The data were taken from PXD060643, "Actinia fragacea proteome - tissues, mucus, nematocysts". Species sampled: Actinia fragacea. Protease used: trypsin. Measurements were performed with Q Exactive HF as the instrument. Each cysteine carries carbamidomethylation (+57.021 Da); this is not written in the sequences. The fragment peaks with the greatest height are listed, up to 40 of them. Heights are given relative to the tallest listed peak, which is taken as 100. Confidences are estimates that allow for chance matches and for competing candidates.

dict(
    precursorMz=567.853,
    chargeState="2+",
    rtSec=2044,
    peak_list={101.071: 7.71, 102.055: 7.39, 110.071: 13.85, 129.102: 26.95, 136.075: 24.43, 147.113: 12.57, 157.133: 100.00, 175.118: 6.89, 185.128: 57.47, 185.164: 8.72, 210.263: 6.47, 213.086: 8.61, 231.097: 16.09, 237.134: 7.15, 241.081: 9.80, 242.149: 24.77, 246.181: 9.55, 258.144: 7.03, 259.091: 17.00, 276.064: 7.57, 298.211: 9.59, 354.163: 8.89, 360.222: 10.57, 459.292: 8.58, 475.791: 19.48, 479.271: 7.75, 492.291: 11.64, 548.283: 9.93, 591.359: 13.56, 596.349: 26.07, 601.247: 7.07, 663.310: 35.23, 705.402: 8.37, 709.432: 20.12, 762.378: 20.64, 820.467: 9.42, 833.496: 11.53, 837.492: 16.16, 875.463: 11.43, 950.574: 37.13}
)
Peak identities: 246.181 [y2 +KV] | 360.222 [y3 +N] | 459.292 [y4 +V] | 596.349 [y5 +H] | 709.432 [y6 +I] | 837.492 [y7 +Q] | 950.574 [y8 +L] | 475.791 [y8²⁺] | 185.128 [b2 +AI] | 298.211 [b3 +L] | 820.467 [y7-NH3] | 157.133 [a2] | 237.134 [HV internal] | 242.149 [LQ internal] | 479.271 [HVNK internal] | 492.291 [LQIH internal] | 101.071 [imm. Q] | 110.071 [imm. H]
Top candidate: AILQIHVNKV (confidence 99%)
Molecular formula: C52H91N15O13
Theoretical neutral mass: 1133.6921 Da
From protein: DELTA-actitoxin-Afr1c (A0A515MEN7)
Protein positions: 170-179
Residues the ladder does not order: A1-I2, K9-V10
Looks chimeric with: EELVDCLQK, 2+, precursor 567.28. Ions: 147.113 [y1] | 259.091 [b2] | 548.283 [y4] | 663.310 [y5] | 762.378 [y6] | 875.463 [y7]